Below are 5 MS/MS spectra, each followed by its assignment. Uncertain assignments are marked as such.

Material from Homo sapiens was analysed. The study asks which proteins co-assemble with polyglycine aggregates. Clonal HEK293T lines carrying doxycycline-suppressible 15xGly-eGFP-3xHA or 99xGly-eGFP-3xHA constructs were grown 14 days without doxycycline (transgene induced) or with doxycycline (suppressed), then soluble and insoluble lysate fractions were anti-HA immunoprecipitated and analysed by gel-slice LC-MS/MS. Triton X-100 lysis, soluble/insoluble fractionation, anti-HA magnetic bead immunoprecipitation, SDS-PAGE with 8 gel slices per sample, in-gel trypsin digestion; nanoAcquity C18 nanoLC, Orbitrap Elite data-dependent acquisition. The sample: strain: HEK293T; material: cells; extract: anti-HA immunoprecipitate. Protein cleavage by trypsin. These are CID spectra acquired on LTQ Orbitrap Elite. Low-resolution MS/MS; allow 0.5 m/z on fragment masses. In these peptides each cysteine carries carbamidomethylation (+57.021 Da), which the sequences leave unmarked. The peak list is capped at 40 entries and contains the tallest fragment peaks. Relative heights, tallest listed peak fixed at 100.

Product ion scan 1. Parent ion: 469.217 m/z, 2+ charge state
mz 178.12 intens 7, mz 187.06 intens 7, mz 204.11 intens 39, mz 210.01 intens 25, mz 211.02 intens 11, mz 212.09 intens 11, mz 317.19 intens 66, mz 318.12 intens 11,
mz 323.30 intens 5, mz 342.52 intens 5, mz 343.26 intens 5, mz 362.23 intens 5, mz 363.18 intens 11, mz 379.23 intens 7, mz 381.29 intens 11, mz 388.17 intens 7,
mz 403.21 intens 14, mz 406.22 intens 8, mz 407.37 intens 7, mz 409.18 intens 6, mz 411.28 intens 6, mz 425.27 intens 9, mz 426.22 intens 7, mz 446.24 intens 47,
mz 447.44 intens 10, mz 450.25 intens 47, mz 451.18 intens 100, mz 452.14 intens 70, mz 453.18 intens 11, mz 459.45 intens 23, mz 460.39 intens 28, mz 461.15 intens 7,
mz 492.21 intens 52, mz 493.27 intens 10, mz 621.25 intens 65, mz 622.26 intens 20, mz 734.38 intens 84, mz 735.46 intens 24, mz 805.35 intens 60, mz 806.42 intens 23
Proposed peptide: AQYEEIAN [0.99]
Calculated monoisotopic mass: 936.4189 Da | Explained intensity: 56% | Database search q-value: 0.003 | Specificity: one end was not made by the enzyme
Fragment assignments: 187.06 [y2-17]; 204.11 [y2]; 317.19 [y3]; 363.18 [b3]; 446.24 [y4]; 447.44 [y4 13C]; 460.39 [prec-18^2]; 492.21 [b4]; 493.27 [b4 13C]; 621.25 [b5]; 622.26 [b5 13C]; 734.38 [b6]; 735.46 [b6 13C]; 805.35 [b7]; 806.42 [b7 13C]

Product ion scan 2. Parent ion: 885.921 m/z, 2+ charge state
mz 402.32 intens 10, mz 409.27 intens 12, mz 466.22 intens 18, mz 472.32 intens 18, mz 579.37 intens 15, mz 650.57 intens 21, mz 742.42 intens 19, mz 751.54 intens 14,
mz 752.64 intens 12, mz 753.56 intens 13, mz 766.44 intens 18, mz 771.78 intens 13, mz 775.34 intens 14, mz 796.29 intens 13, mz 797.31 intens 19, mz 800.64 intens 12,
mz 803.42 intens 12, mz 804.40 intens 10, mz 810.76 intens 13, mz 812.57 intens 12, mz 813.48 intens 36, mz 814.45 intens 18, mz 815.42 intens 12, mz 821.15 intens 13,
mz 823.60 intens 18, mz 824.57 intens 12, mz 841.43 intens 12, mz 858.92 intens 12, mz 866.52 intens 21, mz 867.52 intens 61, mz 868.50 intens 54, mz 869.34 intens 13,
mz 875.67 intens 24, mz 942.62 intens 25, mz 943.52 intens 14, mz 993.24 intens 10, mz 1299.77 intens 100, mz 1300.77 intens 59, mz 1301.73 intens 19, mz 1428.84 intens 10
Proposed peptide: NN(deam)LEPLFEAYLGSM(ox)R [0.70] / N(deam)NLEPLFEAYLGSM(ox)R [0.25]
Fragment assignments (best match): 409.27 [y3]; 466.22 [y4]; 472.32 [b4]; 579.37 [y5]; 650.57 [y11^2]; 742.42 [y6]; 813.48 [y7]; 814.45 [y7 13C]; 942.62 [y8]; 943.52 [y8 13C]; 1299.77 [y11]; 1300.77 [y11 13C]; 1428.84 [y12]

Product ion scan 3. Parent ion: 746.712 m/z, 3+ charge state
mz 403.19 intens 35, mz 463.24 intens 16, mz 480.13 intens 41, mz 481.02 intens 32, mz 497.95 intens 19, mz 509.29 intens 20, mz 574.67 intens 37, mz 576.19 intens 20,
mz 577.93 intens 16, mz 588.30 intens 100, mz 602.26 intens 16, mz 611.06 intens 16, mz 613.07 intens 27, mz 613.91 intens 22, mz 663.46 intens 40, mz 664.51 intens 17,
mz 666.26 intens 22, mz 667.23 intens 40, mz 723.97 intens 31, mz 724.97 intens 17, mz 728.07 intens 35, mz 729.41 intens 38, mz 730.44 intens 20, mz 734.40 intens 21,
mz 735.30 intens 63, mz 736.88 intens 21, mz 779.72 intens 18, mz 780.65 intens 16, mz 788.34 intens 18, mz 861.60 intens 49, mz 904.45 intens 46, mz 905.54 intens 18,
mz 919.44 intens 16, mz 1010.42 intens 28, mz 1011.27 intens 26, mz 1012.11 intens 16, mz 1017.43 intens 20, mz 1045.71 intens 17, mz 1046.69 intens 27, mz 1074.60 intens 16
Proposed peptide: unidentified

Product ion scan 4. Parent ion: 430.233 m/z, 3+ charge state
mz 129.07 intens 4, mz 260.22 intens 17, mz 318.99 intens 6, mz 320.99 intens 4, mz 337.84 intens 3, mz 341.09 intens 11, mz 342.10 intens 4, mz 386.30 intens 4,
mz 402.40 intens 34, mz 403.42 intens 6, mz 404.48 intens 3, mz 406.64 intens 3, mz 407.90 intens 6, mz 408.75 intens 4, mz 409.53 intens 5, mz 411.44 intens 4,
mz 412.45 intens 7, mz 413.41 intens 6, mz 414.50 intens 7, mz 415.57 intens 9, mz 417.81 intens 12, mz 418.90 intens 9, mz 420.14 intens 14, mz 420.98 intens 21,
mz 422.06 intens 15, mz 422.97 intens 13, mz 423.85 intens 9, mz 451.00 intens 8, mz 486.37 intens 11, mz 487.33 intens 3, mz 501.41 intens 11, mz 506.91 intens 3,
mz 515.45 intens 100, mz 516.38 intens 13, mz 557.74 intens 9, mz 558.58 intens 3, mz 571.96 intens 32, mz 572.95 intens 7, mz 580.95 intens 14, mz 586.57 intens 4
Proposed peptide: VRTEEREQ(deam)IK [0.95]
Calculated monoisotopic mass: 1287.6783 Da | Explained intensity: 45% | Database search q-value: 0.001
Fragment assignments: 260.22 [y2]; 337.84 [y5^2]; 386.30 [b6^2]; 402.40 [y6^2]; 486.37 [b4]; 487.33 [b4 13C]; 515.45 [b8^2]; 571.96 [b9^2]

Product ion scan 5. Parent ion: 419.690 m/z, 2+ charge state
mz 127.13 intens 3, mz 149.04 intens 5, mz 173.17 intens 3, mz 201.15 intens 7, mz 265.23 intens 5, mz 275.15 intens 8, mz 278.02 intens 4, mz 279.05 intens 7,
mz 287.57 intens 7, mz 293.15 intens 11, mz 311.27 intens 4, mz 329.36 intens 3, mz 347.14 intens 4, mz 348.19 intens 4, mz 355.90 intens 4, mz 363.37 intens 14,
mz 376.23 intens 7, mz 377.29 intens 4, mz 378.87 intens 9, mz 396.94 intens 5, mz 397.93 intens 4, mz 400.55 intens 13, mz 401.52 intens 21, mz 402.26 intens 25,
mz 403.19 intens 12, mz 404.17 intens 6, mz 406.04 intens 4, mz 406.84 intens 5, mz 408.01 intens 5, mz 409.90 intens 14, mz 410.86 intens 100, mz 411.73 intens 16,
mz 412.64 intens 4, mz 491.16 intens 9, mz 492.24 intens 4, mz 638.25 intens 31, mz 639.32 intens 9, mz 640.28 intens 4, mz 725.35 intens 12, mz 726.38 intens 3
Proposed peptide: LSM(ox)DNSR [0.95]
Calculated monoisotopic mass: 837.3651 Da | Explained intensity: 49% | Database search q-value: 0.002 | Specificity: one end was not made by the enzyme
Fragment assignments: 173.17 [a2]; 201.15 [b2]; 348.19 [b3]; 363.37 [y6^2]; 376.23 [y3]; 410.86 [prec-18^2]; 491.16 [y4]; 492.24 [y4 13C]; 638.25 [y5]; 639.32 [y5 13C]; 725.35 [y6]; 726.38 [y6 13C]